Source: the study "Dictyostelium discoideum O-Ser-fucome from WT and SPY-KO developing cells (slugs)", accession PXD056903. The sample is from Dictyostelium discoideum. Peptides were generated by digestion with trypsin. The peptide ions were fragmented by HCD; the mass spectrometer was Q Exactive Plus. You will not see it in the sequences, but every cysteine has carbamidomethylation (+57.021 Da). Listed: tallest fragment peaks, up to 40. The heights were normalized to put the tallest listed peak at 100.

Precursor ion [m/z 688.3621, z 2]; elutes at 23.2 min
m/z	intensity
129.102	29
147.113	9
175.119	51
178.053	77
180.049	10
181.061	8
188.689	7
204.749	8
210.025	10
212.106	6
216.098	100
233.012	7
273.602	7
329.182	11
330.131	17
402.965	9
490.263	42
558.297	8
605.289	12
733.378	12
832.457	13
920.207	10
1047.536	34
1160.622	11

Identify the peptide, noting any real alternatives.
SQITNVKDSLDR
Certainty: 99%
Alternatives: none

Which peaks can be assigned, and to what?
175.119 is y(1), 490.263 is y(4), 605.289 is y(5), 733.378 is y(6), 832.457 is y(7), 1047.536 is y(9), 1160.622 is y(10), 216.098 is b(2), 329.182 is b(3)

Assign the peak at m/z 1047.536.
mz=1047.536; ion=y(9); description=the last 9 residues (TNVKDSLDR), charge 1+

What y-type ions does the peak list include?
y1, y4, y5, y6, y7, y9 and y10.

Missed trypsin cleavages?
1, after K7.